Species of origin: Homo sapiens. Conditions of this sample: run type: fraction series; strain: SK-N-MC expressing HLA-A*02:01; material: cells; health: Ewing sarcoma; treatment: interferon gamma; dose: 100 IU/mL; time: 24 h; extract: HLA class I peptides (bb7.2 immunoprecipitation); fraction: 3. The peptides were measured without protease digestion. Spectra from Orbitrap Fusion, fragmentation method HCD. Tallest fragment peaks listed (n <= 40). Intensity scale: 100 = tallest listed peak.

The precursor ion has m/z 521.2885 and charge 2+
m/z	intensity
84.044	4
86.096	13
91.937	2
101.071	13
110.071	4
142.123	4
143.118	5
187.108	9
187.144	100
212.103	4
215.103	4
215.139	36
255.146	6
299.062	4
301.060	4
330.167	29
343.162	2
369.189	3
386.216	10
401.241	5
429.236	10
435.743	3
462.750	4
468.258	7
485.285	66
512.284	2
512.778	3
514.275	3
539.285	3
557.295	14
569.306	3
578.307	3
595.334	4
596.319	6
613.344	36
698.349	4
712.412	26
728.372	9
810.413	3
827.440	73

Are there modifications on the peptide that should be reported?
The answer is no.

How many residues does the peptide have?
A total of 9 residues.

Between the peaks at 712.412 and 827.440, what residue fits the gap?
Gap 115.028: aspartate (D), residue mass 115.027.

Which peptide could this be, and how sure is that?
TLDVQPNRV
Assignment confidence: very strong
Also possible: n/a

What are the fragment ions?
y4 (485.285) | y5 (613.344) | y6 (712.412) | y7 (827.440) | b2 (215.139) | b3 (330.167) | b4 (429.236) | b5 (557.295) | b8++ (462.750) | y4-NH3 (468.258) | y5-NH3 (596.319) | y7-NH3 (810.413) | b5-H2O (539.285) | a2 (187.144) | a4 (401.241) | precursor-H2O++ (512.284) | precursor-NH3++ (512.778) | internal DV-CO (187.108) | internal PN (212.103) | internal DV (215.103) | internal DVQ (343.162) | immonium Q-NH3 (84.044) | immonium L/I (86.096) | immonium Q (101.071)

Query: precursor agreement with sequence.
From the calculated m/z, 521.2880, an error of +0.9 ppm follows.

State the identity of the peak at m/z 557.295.
What appears at m/z 557.295 is b5, namely the first 5 residues (TLDVQ), charge 1+.

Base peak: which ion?
The signal at m/z 187.144 corresponds to a2, namely the first 2 residues (TL), charge 1+, minus CO.